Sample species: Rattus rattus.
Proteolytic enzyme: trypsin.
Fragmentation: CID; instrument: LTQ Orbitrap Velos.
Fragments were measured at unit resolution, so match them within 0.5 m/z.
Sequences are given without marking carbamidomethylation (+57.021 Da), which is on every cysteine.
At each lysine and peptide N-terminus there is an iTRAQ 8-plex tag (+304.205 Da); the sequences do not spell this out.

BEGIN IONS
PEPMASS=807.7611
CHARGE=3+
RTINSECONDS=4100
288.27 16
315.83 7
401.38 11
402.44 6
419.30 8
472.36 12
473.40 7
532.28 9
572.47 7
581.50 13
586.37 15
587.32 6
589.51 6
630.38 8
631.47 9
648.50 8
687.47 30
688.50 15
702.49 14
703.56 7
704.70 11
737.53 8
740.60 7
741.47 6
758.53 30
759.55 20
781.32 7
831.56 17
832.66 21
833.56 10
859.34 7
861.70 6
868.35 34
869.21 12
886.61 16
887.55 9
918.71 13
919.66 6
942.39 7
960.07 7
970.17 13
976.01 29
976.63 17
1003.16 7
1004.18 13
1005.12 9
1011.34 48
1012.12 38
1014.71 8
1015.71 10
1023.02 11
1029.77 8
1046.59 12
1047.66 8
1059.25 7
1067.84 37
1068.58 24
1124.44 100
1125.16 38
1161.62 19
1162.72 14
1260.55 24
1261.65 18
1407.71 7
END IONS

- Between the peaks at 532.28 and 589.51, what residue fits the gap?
  Observed 57.23, residue mass 57.02, matched to glycine (G).

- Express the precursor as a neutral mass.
  Result 2420.261 Da; calc: (m/z − 1.00728) × 3.

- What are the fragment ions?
  288.27 (y2), 401.38 (y3), 472.36 (y4), 586.37 (y5), 687.47 (y6), 758.53 (y7), 886.61 (y8), 1014.71 (y9), 581.50 (y10^2+), 419.30 (b1), 532.28 (b2), 589.51 (b3), 702.49 (b4), 831.56 (b5), 1046.59 (b7), 1407.71 (b10), 704.70 (b10^2+), 832.66 (b12^2+), 868.35 (b13^2+), 1011.34 (b16^2+), 1067.84 (b17^2+), 1124.44 (b18^2+), 740.60 (y7-H2O), 918.71 (b14^2+ or b6), 1161.62 (y10 or b8), 587.32 (y5 isotope), 703.56 (b4 isotope), 887.55 (y8 isotope), 1047.66 (b7 isotope)

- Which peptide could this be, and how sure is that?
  {"NLGIESQDVM(ox)QQATNAILR": 0.99}

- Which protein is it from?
  Probable ATP-dependent RNA helicase DDX46 (Ddx46, A0A8I6A8E8, Rattus norvegicus), residues 866 to 884.

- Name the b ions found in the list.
  b1, b2, b3, b4, b5, b7, b10, b12, b13, b16, b17 and b18.

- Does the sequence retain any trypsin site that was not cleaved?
  None.

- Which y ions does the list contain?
  y2, y3, y4, y5, y6, y7, y8, y9 and y10.